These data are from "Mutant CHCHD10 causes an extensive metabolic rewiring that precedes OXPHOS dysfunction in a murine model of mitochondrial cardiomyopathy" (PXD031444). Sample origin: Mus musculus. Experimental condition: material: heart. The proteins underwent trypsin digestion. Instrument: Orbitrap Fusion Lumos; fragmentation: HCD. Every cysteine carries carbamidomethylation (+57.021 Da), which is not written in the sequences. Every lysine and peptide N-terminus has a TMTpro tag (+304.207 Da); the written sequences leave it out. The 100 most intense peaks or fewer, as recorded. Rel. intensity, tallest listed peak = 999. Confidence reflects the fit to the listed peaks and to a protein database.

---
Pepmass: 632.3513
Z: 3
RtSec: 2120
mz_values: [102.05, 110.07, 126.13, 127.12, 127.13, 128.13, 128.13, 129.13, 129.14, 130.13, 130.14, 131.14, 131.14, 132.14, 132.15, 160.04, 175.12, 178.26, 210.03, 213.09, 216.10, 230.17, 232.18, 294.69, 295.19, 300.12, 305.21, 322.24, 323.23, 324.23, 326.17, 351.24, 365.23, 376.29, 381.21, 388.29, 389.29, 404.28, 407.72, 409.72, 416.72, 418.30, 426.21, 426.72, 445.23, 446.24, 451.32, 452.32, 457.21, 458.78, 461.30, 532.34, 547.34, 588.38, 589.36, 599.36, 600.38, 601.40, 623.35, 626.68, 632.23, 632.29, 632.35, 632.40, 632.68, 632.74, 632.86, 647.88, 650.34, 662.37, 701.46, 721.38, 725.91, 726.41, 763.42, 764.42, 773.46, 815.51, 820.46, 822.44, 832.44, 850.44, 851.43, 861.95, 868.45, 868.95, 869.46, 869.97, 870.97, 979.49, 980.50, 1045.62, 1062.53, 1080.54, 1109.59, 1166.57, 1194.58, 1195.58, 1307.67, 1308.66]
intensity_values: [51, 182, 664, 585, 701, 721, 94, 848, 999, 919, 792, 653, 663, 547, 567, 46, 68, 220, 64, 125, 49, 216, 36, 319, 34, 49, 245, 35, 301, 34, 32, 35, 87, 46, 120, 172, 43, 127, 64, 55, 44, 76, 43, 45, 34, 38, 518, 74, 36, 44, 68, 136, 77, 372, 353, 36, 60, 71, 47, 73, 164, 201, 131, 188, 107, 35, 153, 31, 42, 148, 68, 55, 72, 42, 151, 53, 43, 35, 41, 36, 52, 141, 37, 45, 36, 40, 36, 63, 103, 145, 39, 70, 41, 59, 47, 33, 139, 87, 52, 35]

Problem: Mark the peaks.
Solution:
- y1 +K, 451.32
- y2 +H, 588.38
- y2^2, 294.69
- y3 +L, 701.46
- y3^2, 351.24
- y4 +N, 815.51
- y5^2 +T, 458.78
- b1 +L, 418.30
- b2 +E, 547.34
- b3 +D, 662.37
- b4 +T, 763.42
- b5 +S, 850.44
- b6 +E, 979.49
- b7 +T, 1080.54
- b8 +N, 1194.58
- b9 +L, 1307.67
- b5-H2O, 832.44
- b7-H2O, 1062.53
- parent-NH3^3, 626.68
- parent^3, 632.35
- immonium E, 102.05
- immonium H, 110.07
- tag ion, 305.21
- reporter, 126.13
- reporter, 127.12
- reporter, 127.13
- reporter, 128.13
- reporter, 128.13
- reporter, 129.13
- reporter, 129.14
- reporter, 130.13
- reporter, 130.14
- reporter, 131.14
- reporter, 131.14
- reporter, 132.14
- reporter, 132.15
- y2^2+i, 295.19
- y1+i, 452.32
- parent^3+i, 632.68
- b4+i, 764.42
- b6+i, 980.50
- b8+i, 1195.58
- b9+i, 1308.66

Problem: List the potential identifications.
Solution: LEDTSETNLHK
Reliability: confident, 99%
Other candidates: none in contention

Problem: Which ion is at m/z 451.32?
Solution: The peak at m/z 451.32 is the ion y1, which here means the last residue (K), charge 1+.

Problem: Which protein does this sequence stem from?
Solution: Ubiquinol-cytochrome c reductase complex assembly factor 5 (Uqcc5, Q8C1Q6), residues 67 to 77.